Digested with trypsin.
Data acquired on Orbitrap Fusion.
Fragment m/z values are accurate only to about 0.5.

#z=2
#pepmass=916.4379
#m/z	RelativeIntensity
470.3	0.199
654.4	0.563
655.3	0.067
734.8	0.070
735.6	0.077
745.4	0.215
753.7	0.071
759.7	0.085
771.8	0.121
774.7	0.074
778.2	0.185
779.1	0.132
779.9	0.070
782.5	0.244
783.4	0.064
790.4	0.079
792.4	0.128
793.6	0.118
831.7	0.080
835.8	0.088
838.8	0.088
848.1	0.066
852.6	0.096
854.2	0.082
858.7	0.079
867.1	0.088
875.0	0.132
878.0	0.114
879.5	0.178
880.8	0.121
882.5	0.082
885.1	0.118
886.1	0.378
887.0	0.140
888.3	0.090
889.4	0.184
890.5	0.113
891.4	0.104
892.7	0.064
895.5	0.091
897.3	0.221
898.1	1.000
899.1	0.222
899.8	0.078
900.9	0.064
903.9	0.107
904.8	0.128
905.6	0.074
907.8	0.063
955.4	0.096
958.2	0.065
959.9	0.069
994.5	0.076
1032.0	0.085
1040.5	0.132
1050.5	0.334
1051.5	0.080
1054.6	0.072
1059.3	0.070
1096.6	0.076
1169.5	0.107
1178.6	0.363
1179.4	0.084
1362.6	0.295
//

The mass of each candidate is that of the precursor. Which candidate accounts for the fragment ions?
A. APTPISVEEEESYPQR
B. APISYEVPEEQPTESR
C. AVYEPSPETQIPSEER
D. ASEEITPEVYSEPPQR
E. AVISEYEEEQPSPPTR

Candidate E. How many b and y ions does each candidate match? 2 for A, 1 for B, 4 for C, 1 for D and 12 for E.

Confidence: 99%
Peak annotations:
ion	m/z
y4	470.3
y6	654.4
y7	782.5
y9	1040.5
y10	1169.5
y15(2+)	880.8
b7	792.4
b9	1050.5
b10	1178.6
b12	1362.6
y6 isotope	655.3
y7 isotope	783.4
b9 isotope	1051.5
b10 isotope	1179.4